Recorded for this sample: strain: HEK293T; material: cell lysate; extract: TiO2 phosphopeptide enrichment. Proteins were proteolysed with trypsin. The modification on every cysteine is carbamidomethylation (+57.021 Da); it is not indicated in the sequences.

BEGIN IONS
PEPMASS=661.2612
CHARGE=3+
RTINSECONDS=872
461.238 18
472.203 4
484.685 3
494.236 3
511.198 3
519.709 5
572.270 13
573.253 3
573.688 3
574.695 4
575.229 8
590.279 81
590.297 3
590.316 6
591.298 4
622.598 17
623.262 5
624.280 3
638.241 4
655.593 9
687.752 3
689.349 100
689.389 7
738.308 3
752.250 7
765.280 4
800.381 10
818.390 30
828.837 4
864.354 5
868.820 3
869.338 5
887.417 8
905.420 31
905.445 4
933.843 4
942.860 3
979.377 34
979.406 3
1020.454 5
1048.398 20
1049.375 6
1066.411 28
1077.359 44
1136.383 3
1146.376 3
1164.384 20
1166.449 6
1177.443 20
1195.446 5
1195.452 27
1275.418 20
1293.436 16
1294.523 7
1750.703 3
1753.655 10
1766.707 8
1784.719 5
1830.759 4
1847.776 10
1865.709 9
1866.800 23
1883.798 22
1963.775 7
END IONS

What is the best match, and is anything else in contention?
- VQEHEDS(ph)GDSEVENEAK, 0.99

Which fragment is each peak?
  461.238 y(4)
  472.203 EVEN internal
  494.236 b(4)
  572.270 y(5)-H2O
  573.253 y(5)-NH3
  573.688 b(10)-H2O^2+
  590.279 y(5)
  655.593 precursor-NH3^3+
  687.752 b(12)-H2O^2+
  689.349 y(6)
  738.308 b(6)
  800.381 y(7)-H2O
  818.390 y(7)
  828.837 y(15)-H3PO4^2+
  864.354 b(8)-H3PO4
  868.820 y(15)-H2O^2+
  869.338 b(16)-H3PO4^2+
  887.417 y(8)-H2O
  905.420 y(8)
  979.377 b(9)-H3PO4
  1020.454 y(9)
  1066.411 b(10)-H3PO4
  1077.359 b(9)
  1146.376 b(10)-H2O
  1164.384 b(10)
  1195.452 b(11)-H3PO4
  1275.418 b(11)-H2O
  1293.436 b(11)
  1294.523 b(12)-H3PO4
  1784.719 y(16)-H3PO4

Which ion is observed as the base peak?
The identity of the m/z 689.349 peak is y(6): the last 6 residues (VENEAK), charge 1+.

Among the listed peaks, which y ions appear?
y4, y5, y6, y7, y8 and y9.